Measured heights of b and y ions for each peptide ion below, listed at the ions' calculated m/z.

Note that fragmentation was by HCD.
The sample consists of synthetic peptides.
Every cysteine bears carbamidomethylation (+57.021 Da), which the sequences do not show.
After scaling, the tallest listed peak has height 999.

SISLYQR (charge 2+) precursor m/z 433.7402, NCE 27
<peaks>
175.119 -- 40 (y1+)
201.123 -- 190 (b2+)
288.155 -- 30 (b3+)
303.178 -- 30 (y2+)
466.241 -- 150 (y3+)
579.325 -- 80 (y4+)
666.357 -- 999 (y5+)
</peaks>

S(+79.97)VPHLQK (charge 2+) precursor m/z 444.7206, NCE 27
<peaks>
147.113 -- 90 (y1+)
263.161 -- 20 (y4++)
267.074 -- 30 (b2+)
275.171 -- 30 (y2+)
311.687 -- 999 (y5++)
361.221 -- 20 (y6++)
388.255 -- 80 (y3+)
525.314 -- 120 (y4+)
622.367 -- 839 (y5+)
721.436 -- 10 (y6+)
742.328 -- 10 (b6+)
</peaks>

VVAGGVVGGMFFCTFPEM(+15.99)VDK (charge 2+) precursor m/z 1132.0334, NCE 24
<peaks>
147.113 -- 40 (y1+)
199.144 -- 90 (b2+)
262.140 -- 90 (y2+)
327.203 -- 60 (b4+)
361.208 -- 80 (y3+)
384.224 -- 589 (b5+)
483.293 -- 739 (b6+)
508.244 -- 90 (y4+)
582.361 -- 270 (b7+)
639.382 -- 100 (b8+)
696.404 -- 90 (b9+)
734.339 -- 999 (y6+)
827.444 -- 160 (b10+)
841.357 -- 40 (y14++)
881.407 -- 170 (y7+)
890.891 -- 120 (y15++)
974.513 -- 70 (b11+)
982.455 -- 130 (y8+)
997.446 -- 40 (y18++)
1032.965 -- 180 (y19++)
1121.581 -- 70 (b12+)
1142.486 -- 230 (y9+)
1289.554 -- 290 (y10+)
1436.622 -- 340 (y11+)
1529.728 -- 90 (b15+)
1567.663 -- 80 (y12+)
1624.684 -- 240 (y13+)
1681.706 -- 809 (y14+)
1780.774 -- 490 (y15+)
</peaks>

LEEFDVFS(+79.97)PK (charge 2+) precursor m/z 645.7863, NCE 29
<peaks>
147.113 -- 250 (y1+)
243.134 -- 999 (b2+)
244.166 -- 220 (y2+)
372.177 -- 250 (b3+)
411.164 -- 160 (y3+)
558.232 -- 110 (y4+)
657.301 -- 150 (y5+)
772.328 -- 390 (y6+)
919.396 -- 400 (y7+)
1048.439 -- 480 (y8+)
1177.481 -- 170 (y9+)
</peaks>

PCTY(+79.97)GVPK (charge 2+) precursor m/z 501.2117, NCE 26
<peaks>
147.113 -- 80 (y1+)
244.166 -- 999 (y2+)
258.091 -- 200 (b2+)
343.234 -- 10 (y3+)
359.138 -- 50 (b3+)
400.255 -- 30 (y4+)
452.685 -- 90 (y7++)
602.168 -- 50 (b4+)
643.285 -- 50 (y5+)
659.190 -- 130 (b5+)
744.333 -- 350 (y6+)
758.258 -- 659 (b6+)
855.311 -- 20 (b7+)
904.363 -- 250 (y7+)
</peaks>

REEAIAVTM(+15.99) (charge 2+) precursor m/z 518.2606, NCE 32
<peaks>
166.053 -- 829 (y1+)
267.101 -- 999 (y2+)
286.151 -- 10 (b2+)
300.161 -- 10 (b5++)
335.680 -- 30 (b6++)
366.169 -- 40 (y3+)
415.194 -- 40 (b3+)
435.738 -- 30 (b8++)
437.206 -- 20 (y4+)
486.231 -- 110 (b4+)
599.315 -- 290 (b5+)
670.352 -- 819 (b6+)
769.420 -- 789 (b7+)
870.468 -- 240 (b8+)
</peaks>

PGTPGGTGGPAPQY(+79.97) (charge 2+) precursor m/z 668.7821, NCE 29
<peaks>
155.081 -- 10 (b2+)
256.129 -- 50 (b3+)
262.048 -- 20 (y1+)
390.106 -- 60 (y2+)
487.159 -- 999 (y3+)
558.196 -- 20 (y4+)
655.249 -- 20 (y5+)
682.315 -- 20 (b9+)
769.292 -- 10 (y7+)
850.405 -- 370 (b11+)
1075.517 -- 20 (b13+)
1081.435 -- 20 (y11+)
</peaks>

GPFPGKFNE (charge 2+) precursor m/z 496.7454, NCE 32
<peaks>
148.060 -- 40 (y1+)
155.081 -- 789 (b2+)
262.103 -- 10 (y2+)
302.150 -- 100 (b3+)
346.174 -- 130 (y6++)
409.172 -- 30 (y3+)
537.267 -- 60 (y4+)
594.288 -- 120 (y5+)
691.341 -- 999 (y6+)
838.409 -- 180 (y7+)
845.430 -- 10 (b8+)
</peaks>

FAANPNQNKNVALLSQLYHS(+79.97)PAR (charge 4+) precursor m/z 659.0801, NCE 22
<peaks>
219.113 -- 410 (b2+)
290.150 -- 110 (b3+)
404.193 -- 150 (b4+)
462.210 -- 10 (y7++)
550.268 -- 30 (b10++)
569.756 -- 50 (y9++)
599.802 -- 80 (b11++)
626.298 -- 80 (y10++)
630.991 -- 30 (y16+++)
635.320 -- 30 (b12++)
682.840 -- 130 (y11++)
691.862 -- 20 (b13++)
711.692 -- 20 (y18+++)
718.358 -- 260 (y12++)
744.042 -- 569 (y19+++)
748.404 -- 20 (b14++)
767.893 -- 30 (y13++)
782.057 -- 260 (y20+++)
805.736 -- 999 (y21+++)
810.329 -- 10 (y6+)
824.914 -- 40 (y14++)
829.415 -- 210 (y22+++)
</peaks>

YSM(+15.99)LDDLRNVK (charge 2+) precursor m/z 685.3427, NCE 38
<peaks>
147.113 -- 829 (y1+)
246.181 -- 130 (y2+)
251.103 -- 290 (b2+)
360.224 -- 100 (y3+)
398.138 -- 240 (b3+)
486.777 -- 100 (y8++)
516.325 -- 200 (y4+)
603.811 -- 70 (y10++)
629.409 -- 999 (y5+)
744.436 -- 539 (y6+)
859.463 -- 629 (y7+)
972.547 -- 739 (y8+)
1119.583 -- 70 (y9+)
1206.615 -- 70 (y10+)
</peaks>

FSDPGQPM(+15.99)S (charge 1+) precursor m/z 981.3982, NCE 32
<peaks>
253.085 -- 110 (y2+)
350.138 -- 999 (y3+)
447.187 -- 20 (b4+)
478.197 -- 20 (y4+)
504.209 -- 30 (b5+)
632.267 -- 310 (b6+)
</peaks>

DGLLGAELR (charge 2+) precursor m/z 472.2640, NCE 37
<peaks>
173.056 -- 120 (b2+)
175.119 -- 200 (y1+)
286.140 -- 290 (b3+)
288.203 -- 440 (y2+)
417.246 -- 40 (y3+)
488.283 -- 100 (y4+)
545.304 -- 999 (y5+)
658.388 -- 559 (y6+)
771.472 -- 10 (y7+)
</peaks>

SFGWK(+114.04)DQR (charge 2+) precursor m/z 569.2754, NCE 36
<peaks>
175.119 -- 290 (y1+)
235.108 -- 120 (b2+)
292.129 -- 60 (b3+)
303.178 -- 669 (y2+)
418.204 -- 180 (y3+)
423.714 -- 80 (y5++)
452.225 -- 40 (y6++)
660.342 -- 430 (y4+)
846.422 -- 230 (y5+)
903.443 -- 999 (y6+)
</peaks>

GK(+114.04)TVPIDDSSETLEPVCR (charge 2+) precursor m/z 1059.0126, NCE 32
<peaks>
175.119 -- 30 (y1+)
300.167 -- 110 (b2+)
335.150 -- 30 (y2+)
401.214 -- 140 (b3+)
500.283 -- 140 (b4+)
531.271 -- 340 (y4+)
660.313 -- 90 (y5+)
773.397 -- 50 (y6+)
809.375 -- 100 (y14++)
874.445 -- 90 (y7+)
1090.520 -- 50 (y9+)
1177.552 -- 190 (y10+)
1292.579 -- 150 (y11+)
1407.606 -- 200 (y12+)
1520.690 -- 40 (y13+)
1617.742 -- 999 (y14+)
1716.811 -- 40 (y15+)
1817.859 -- 50 (y16+)
</peaks>